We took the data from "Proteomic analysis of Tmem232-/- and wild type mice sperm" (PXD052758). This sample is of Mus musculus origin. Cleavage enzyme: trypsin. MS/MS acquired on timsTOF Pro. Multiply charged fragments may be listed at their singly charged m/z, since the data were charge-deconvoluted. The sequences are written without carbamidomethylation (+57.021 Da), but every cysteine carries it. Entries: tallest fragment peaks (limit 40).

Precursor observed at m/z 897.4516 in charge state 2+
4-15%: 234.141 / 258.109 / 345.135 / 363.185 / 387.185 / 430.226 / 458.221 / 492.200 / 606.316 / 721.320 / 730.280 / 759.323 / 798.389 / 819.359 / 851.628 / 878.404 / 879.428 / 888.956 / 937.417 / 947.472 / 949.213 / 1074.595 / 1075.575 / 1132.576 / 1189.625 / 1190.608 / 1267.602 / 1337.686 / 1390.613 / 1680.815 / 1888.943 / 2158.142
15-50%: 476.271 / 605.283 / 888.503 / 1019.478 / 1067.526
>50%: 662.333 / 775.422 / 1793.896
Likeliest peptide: LSGEAFDWLLGEIESK
How sure: confident, 99%
Formula: C82H124N18O27
Monoisotopic mass: 1792.8883 Da
Intensity explained: 68%
Backbone bonds with an ion: 11 of 15
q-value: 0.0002
Source protein: DNA-directed RNA polymerase II subunit RPB1 (Polr2a, P08775)
Observed mass: 1792.889 Da
Stretches of unproven order: S2-E4, G11-E12, S15-K16
Fragment annotation: y2 at 234.141, GEA internal at 258.109, y3 at 363.185, b4 at 387.185, a5 at 430.226, b5 at 458.221, y4 at 476.271, b6 at 605.283, y6 at 662.333, y7 at 775.422, y8 at 888.503, parent-NH3²⁺ at 888.956, b9 at 1019.478, y9 at 1074.595, b10 at 1132.576, y10 at 1189.625, y15 at 1680.815, parent at 1793.896